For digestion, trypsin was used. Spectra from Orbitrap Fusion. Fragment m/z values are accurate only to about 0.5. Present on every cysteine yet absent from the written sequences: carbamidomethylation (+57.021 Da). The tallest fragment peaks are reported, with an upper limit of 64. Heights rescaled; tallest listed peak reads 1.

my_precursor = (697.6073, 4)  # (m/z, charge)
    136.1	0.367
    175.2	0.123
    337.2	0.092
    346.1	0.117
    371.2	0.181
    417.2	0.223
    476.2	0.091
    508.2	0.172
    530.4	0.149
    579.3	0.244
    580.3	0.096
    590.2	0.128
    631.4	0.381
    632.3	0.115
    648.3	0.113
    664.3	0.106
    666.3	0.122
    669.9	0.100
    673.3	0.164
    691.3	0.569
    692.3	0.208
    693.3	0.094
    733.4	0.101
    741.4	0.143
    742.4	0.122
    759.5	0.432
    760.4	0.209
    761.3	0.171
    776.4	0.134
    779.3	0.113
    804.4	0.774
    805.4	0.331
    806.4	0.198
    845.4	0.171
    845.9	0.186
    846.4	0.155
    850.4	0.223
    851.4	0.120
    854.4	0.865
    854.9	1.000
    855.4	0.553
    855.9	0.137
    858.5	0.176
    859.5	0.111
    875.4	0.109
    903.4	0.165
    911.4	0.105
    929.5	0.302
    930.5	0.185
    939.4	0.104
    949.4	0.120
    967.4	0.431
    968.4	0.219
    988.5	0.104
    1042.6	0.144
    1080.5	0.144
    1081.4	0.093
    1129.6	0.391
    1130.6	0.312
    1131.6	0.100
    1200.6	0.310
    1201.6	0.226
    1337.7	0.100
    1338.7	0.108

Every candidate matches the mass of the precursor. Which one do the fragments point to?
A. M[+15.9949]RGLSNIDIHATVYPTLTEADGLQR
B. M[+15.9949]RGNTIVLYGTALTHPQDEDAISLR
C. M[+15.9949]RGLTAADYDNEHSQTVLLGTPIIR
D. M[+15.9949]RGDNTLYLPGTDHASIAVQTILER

D fits best.

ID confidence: very high
Interpreted peaks: imm(Y) 136.1; y1 175.2; b6++ 346.1; y3 417.2; b4 476.2; y4 530.4; b5 590.2; y5 631.4; y5 M+1 632.3; y12++ 669.9; b6-H2O 673.3; b6 691.3; b6 M+1 692.3; y6-H2O 741.4; y6 759.5; y6 M+1 760.4; a7 776.4; b7 804.4; b7 M+1 805.4; y16-H2O++ 845.4; y16++ 854.9; y7 858.5; y7 M+1 859.5; y17++ or y8-H2O 911.4; y8 929.5; y8 M+1 930.5; b8-H2O 949.4; b8 967.4; b8 M+1 968.4; y9 1042.6; b9 1080.5; b9 M+1 1081.4; y10 or b21++ 1129.6; y11 1200.6; y11 M+1 1201.6; y12 1337.7